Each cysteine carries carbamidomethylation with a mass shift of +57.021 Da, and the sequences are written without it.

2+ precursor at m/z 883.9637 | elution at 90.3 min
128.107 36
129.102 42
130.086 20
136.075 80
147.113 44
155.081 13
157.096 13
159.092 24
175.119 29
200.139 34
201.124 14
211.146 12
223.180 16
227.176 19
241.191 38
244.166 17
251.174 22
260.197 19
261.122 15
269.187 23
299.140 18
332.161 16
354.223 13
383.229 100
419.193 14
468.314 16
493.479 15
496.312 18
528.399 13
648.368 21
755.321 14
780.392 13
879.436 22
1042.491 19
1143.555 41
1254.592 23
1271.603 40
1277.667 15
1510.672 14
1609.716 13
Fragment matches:
* 147.113 = y1 +K
* 260.197 = y2 +L
* 648.368 = y6
* 879.436 = y8 +CA
* 1042.491 = y9 +Y
* 1143.555 = y10 +T
* 1271.603 = y11 +Q
* 269.187 = b2 +[Acetyl]-LL
* 383.229 = b3 +N
* 496.312 = b4 +I
* 129.102 = y1-H2O
* 130.086 = y1-NH3
* 1254.592 = y11-NH3
* 251.174 = b2-H2O
* 128.107 = a1
* 241.191 = a2
* 468.314 = a4
* 155.081 = internal GP
* 332.161 = internal PAY
* 136.075 = imm(Y)
Possible identities: {"[Acetyl]-LLNIQTYCAGPAYLK": "likely, 80%"}

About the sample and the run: Species sampled: Homo sapiens. Wound fluid proteins separated by gel; gel regions excised, reduced, alkylated, in-gel trypsin digested; retention time peptide standards spiked; nano-LC with trap column, 90 min gradient; Q Exactive HF data-dependent acquisition, label-free. Enzymatic digestion was performed using trypsin. Analysis was carried out on Q Exactive HF.